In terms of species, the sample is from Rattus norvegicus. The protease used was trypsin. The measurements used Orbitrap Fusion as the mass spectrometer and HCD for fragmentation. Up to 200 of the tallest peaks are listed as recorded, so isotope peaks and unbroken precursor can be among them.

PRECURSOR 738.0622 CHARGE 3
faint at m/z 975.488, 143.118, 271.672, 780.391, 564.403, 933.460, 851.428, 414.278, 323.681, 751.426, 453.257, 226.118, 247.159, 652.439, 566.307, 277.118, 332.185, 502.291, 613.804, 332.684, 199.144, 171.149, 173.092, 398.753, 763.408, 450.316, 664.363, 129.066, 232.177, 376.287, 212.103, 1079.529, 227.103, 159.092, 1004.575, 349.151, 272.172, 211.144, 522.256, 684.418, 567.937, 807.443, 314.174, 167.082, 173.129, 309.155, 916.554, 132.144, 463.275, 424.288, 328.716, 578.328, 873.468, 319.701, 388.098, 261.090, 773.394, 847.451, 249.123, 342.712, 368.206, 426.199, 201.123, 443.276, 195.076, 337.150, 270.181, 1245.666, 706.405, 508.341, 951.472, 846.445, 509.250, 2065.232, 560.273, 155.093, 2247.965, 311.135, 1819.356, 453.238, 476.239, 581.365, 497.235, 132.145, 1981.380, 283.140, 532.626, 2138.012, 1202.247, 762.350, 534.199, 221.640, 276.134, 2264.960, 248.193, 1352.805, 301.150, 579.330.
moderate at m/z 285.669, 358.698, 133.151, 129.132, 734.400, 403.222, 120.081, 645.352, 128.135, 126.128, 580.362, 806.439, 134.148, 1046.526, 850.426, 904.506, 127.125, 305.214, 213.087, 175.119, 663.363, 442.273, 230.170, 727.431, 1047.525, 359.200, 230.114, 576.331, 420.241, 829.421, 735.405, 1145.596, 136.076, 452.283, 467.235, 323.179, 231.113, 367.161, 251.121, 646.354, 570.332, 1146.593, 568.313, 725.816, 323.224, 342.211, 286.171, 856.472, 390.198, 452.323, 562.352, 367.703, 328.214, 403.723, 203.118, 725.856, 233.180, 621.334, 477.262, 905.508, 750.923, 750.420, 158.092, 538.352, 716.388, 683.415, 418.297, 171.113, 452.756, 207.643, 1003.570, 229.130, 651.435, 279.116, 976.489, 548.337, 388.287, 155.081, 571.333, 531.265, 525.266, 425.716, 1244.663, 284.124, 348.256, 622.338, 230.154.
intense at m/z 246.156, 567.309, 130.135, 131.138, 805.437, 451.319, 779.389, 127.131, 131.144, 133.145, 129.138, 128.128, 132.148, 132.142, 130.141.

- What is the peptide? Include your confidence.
  (tmtpro)-DGVSAAVVVAEM(ox)AAFLDAR
Confidence in the match: high
Competing matches: -

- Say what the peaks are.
  y2 = 246.156, reporter = 130.135, reporter = 131.138, b6 = 805.437, reporter = 127.131, reporter = 131.144, reporter = 133.145, reporter = 129.138, reporter = 128.128, reporter = 132.148, reporter = 132.142, reporter = 130.141, reporter = 133.151, reporter = 129.132, b5 = 734.400, Imm-F = 120.081, b4-H2O = 645.352, reporter = 128.135, reporter = 126.128, b6+i = 806.439, reporter = 134.148, y10-CH4SO = 1046.526, b7 = 904.506, reporter = 127.125, intact tag = 305.214, y1 = 175.119, b4 = 663.363, y10-CH4SO+i = 1047.525, internal SAA = 230.114, b3 = 576.331, b1 = 420.241, b5+i = 735.405, y11-CH4SO = 1145.596, b4-H2O+i = 646.354, y11-CH4SO+i = 1146.593, y5 = 621.334, b2 = 477.262, b7+i = 905.508, y1-NH3 = 158.092, b5-H2O = 716.388, b8 = 1003.570, y2-NH3 = 229.130, y9-CH4SO+i = 976.489, a3 = 548.337, y12-CH4SO = 1244.663, y5+i = 622.338, y9-CH4SO = 975.488, y2+i = 247.159, y7 = 763.408, b4+i = 664.363, internal SAA-H2O = 212.103, b8+i = 1004.575, b6+2i = 807.443, reporter = 132.144, y8-CH4SO+i = 847.451, internal AVV = 270.181, y12-CH4SO+i = 1245.666, a5 = 706.405, y8-CH4SO = 846.445, reporter = 132.145

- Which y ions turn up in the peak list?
  y1, y2, y5 and y7.

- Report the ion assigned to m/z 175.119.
  The annotation at m/z 175.119 is y1, which stands for the last residue (R), charge 1+.